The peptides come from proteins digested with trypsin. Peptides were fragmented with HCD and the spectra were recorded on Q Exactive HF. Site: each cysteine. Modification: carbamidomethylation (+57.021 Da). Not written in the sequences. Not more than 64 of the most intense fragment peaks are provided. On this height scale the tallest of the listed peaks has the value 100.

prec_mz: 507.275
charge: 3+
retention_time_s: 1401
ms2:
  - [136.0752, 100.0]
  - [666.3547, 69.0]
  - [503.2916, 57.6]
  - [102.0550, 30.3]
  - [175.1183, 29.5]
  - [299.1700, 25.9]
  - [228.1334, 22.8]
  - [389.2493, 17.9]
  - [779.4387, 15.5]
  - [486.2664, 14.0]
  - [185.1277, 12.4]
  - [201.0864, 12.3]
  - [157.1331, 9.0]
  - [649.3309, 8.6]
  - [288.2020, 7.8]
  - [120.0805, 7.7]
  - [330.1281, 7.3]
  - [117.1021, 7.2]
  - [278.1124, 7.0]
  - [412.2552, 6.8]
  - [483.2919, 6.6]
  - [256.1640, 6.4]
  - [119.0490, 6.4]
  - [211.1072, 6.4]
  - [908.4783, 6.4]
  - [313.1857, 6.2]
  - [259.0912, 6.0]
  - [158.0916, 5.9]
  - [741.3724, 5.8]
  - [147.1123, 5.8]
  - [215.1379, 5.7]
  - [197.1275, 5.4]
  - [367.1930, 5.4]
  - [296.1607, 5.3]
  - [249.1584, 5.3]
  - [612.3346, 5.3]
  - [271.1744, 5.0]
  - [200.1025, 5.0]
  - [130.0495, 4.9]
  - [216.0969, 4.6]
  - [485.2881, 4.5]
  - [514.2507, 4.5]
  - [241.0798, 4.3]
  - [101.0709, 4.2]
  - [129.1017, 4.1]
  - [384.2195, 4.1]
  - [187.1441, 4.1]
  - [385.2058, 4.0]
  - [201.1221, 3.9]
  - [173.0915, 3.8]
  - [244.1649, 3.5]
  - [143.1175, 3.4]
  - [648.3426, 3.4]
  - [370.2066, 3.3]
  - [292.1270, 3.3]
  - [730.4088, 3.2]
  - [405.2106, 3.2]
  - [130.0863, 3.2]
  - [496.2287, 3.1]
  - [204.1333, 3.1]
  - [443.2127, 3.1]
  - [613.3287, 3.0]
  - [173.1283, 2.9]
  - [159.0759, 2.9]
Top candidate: VQALAEELYNTLR
P(correct): 99%
Other candidates: n/a
PTMs: none; Elemental formula: C67H110N18O22; Calculated monoisotopic mass: 1518.8042 Da; Precursor neutral mass: 1518.803 Da; Order not fixed by the main ion series: V1-Q2
Fragment annotation: imm(Q) 101.0709 | imm(E) 102.0550 | imm(Y) 136.0752 | internal AL-CO 157.1331 | y1-NH3 158.0916 | internal AE-CO 173.0915 | y1 175.1183 | internal AL 185.1277 | internal TL-CO 187.1441 | internal TL-H2O 197.1275 | internal QA 200.1025 | internal AE 201.0864 | b2-NH3 211.1072 | internal TL 215.1379 | internal NT 216.0969 | b2 228.1334 | internal EE-H2O 241.0798 | internal ALA 256.1640 | internal EE 259.0912 | a3 271.1744 | internal YN 278.1124 | y2 288.2020 | b3 299.1700 | internal QAL 313.1857 | internal AEE 330.1281 | internal QALA 384.2195 | internal ALAE 385.2058 | y3 389.2493 | b4 412.2552 | internal LAEE 443.2127 | b5 483.2919 | y4-NH3 486.2664 | y4 503.2916 | b6 612.3346 | y5-H2O 648.3426 | y5-NH3 649.3309 | y5 666.3547 | b7 741.3724 | y6 779.4387 | y7 908.4783